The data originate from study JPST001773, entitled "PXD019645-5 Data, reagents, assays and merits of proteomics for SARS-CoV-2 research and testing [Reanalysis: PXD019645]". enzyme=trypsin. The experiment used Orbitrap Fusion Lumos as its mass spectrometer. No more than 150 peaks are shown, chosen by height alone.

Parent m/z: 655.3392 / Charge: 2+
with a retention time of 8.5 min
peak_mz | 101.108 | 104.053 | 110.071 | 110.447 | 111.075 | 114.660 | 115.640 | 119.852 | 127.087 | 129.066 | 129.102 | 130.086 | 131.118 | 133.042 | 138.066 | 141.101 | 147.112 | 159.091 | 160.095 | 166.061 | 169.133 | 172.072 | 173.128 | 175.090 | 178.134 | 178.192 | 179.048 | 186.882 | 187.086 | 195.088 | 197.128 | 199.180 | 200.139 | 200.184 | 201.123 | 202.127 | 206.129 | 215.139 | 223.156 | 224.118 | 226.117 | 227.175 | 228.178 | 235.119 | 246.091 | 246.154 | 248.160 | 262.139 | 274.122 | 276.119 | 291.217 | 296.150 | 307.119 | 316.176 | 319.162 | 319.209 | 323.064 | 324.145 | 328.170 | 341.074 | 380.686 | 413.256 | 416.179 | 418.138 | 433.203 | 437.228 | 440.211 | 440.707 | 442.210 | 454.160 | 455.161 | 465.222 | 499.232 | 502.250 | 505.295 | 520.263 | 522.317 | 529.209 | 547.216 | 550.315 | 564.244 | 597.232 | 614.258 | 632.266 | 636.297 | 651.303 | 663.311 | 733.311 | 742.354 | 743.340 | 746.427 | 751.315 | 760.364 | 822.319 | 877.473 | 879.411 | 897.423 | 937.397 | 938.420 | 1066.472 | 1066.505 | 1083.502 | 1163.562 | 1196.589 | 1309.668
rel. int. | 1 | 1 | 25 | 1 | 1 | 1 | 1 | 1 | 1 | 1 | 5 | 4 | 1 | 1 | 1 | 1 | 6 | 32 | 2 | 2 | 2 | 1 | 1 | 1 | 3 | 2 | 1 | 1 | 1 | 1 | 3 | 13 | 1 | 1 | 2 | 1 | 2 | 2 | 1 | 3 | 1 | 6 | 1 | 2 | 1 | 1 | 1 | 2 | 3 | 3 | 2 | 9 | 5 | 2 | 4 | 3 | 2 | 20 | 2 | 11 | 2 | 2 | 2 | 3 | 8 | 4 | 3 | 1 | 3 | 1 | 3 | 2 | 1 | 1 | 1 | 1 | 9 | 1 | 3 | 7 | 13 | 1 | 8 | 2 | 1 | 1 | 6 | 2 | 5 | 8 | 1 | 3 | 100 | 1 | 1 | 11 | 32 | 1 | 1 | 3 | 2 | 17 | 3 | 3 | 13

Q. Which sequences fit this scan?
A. LLWHPVMNGDK
Estimated probability: 0.99

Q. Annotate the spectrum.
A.
y7	760.364
immonium W	159.091
y8	897.423
immonium H	110.071
int WH	324.145
y9	1083.502
y5	564.244
precursor	1309.668
a2	199.180
y8-H2O	879.411
int WH-CO	296.150
a4	522.317
y7-NH3	743.340
int PVMNGD	614.258
y4	433.203
b4	550.315
y1	147.112
y6	663.311
b2	227.175
y1-H2O	129.102
y7-H2O	742.354
y1-NH3	130.086
int LWH	437.228
y3	319.162
int PV	197.128
y10	1196.589
y9-NH3	1066.472
y8-H2O 2+	440.211
int PVMN	442.210
y5-NH3	547.216
int MNGD	418.138
b10	1163.562
y2	262.139
y7 2+	380.686
b3	413.256
int HP	235.119
immonium W 13C	160.095
int PV-CO	169.133
int PVM	328.170
y4-NH3	416.179
a2 13C	200.184
y8-NH3 2+	440.707
int PVMNG	499.232
b7	877.473
b6	746.427
int WHPV	520.263
int MN	246.091
int NG	172.072
b2 13C	228.178
immonium M	104.053
immonium K	101.108
immonium H 13C	111.075

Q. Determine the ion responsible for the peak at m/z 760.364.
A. The peak at m/z 760.364 is assigned to y7, which represents the last 7 residues (PVMNGDK), charge 1+.

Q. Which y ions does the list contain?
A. y1, y2, y3, y4, y5, y6, y7, y8, y9 and y10.

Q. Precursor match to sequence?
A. The expected m/z is 655.3397, making the error -0.8 ppm.

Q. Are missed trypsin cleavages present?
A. Count: 0.